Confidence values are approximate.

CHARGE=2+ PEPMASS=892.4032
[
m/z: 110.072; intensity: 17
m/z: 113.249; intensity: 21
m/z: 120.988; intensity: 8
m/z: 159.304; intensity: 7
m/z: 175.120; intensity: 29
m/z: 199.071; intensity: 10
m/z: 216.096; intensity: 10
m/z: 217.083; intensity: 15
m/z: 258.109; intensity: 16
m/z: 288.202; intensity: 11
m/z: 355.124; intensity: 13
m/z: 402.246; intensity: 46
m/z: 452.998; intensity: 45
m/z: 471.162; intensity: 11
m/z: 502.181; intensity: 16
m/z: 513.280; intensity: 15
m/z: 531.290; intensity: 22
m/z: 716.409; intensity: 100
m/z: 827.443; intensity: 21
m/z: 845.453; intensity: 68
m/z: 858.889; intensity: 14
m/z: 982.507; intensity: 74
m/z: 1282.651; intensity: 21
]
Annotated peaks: y1+ +R = 175.12; y2+ +I = 288.20; y3+ +N = 402.25; y4+ +E = 531.29; y6+ +GK = 716.41; y7+ +E = 845.45; y8+ +H = 982.51; y10+ +NW = 1282.65; b4+ = 502.18; y4-H2O+ = 513.28; y7-H2O+ = 827.44; b3-H2O+ = 355.12; a2+ = 217.08; EQ internal = 258.11; immonium H = 110.07
Rank 1: DEQENWHEGKENIR (secure, 99%)
Modifications: none | Formula: C74H110N24O28 | Monoisotopic mass: 1782.7921 Da | Backbone bonds with an ion: 8 of 13 | Species: Homo sapiens | Observed mass: 1782.792 Da | Order not fixed by the main ion series: D1-E4, N5-W6, G9-K10

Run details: This sample is of Homo sapiens origin. Precursor fragmentation: HCD.